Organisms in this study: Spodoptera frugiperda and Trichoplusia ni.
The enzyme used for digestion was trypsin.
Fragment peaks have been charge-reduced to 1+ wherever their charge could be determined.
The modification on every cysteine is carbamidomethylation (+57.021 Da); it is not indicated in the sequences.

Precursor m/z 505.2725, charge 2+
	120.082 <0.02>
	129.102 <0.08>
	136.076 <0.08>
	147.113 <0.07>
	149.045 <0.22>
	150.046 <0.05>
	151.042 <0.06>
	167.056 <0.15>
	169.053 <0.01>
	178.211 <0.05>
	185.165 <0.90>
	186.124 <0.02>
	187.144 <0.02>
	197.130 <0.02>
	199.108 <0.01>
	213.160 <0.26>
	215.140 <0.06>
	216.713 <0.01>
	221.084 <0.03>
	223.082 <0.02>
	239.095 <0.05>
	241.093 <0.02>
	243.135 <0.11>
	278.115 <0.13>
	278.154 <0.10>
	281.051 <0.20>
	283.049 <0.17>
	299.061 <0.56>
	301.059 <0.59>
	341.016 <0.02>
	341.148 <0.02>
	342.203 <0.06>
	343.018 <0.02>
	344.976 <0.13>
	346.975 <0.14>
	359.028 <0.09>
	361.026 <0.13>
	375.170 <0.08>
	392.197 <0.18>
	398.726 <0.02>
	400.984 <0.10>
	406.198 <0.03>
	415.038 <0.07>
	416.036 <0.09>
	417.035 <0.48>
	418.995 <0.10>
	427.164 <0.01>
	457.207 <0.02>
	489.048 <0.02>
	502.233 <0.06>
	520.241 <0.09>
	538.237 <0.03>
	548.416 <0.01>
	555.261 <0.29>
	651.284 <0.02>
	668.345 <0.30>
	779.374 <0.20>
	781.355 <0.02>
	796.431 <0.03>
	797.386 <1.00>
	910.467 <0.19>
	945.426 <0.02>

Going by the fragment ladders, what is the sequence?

The 2+ precursor ion, m/z 505.2725, has neutral mass 1008.530 Da.

The y series goes from the C-terminus, and its starting value is water plus a proton (19.018):
y1 147.113: +128.095 = K
y2 278.154: +131.041 = M
y3 392.197: +114.043 = N
y4 555.261: +163.064 = Y
y5 668.345: +113.084 = L/I
y6 797.386: +129.041 = E
y7 910.467: +113.081 = L/I
Between the last y ion and the whole peptide (MH+): 99.07 = V

With a proton (1.007) as the starting point, the b ladder from the N-terminus reads:
b2 213.160: +212.153 = a mass that would fit L/I + V
b3 342.203: +129.043 = E

The spectrum matches VIEIYNMK, whose calculated mass is 1008.531 Da. Note that the steps do not separate L from I.

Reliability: 0.99
Matched peaks:
ion	m/z
y_1-H2O	129.102
Imm-Y	136.076
y_1	147.113
a_2	185.165
b_2	213.160
internal-IE-CO	215.140
internal-IE	243.135
internal-YN	278.115
y_2	278.154
b_3	342.203
y_3-NH3	375.170
y_3	392.197
internal-EIY	406.198
internal-EIYN	520.241
y_4-NH3	538.237
y_4	555.261
y_5	668.345
y_6-H2O	779.374
y_6	797.386
y_7	910.467